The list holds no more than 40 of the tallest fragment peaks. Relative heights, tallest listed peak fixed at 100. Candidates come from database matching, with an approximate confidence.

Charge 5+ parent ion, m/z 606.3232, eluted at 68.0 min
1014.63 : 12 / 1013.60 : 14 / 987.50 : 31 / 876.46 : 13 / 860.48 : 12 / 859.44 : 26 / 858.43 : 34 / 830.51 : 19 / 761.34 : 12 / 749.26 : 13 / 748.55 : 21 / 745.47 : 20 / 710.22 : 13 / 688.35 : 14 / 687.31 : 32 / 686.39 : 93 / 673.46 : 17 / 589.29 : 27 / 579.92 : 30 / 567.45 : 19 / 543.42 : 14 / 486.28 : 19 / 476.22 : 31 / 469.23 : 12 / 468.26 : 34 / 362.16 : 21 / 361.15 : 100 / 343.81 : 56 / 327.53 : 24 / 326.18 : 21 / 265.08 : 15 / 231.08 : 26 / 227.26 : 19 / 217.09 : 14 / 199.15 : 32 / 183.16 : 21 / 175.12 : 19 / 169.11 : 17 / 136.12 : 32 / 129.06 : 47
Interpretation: GYKHPVLLLHPLGGWTKDDDVPLDWR, 0.90
Modified residues: none
Chemical formula: C142H211N37O37
Calculated mass: 3026.5767 Da
Error: +1.0 ppm
Intensity explained: 54%
Bond coverage: 10 of 25
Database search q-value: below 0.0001
Taxon: Homo sapiens
Measured neutral mass: 3026.580 Da
Labelled peaks:
  136.12 immonium Y
  175.12 y1
  343.81 y5++
  361.15 y2
  362.16 y2 13C
  468.26 b4-H2O
  476.22 y3
  486.28 b4
  579.92 b10++
  589.29 y4
  686.39 y5
  687.31 y5 13C
  710.22 b19+++
  748.55 b20+++
  830.51 y14++
  876.46 b16-H2O++

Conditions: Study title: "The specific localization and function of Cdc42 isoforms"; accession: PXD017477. In terms of species, the sample is from Homo sapiens. Experimental condition: strain: HEK; material: cell lysate; extract: GFP-Trap immunoprecipitation, on-bead trypsin/LysC digest; time: 2 days after transfection. The enzyme used for digestion was trypsin. Instrument = Orbitrap Fusion; fragmentation = HCD. Fragment m/z values are accurate only to about 0.5.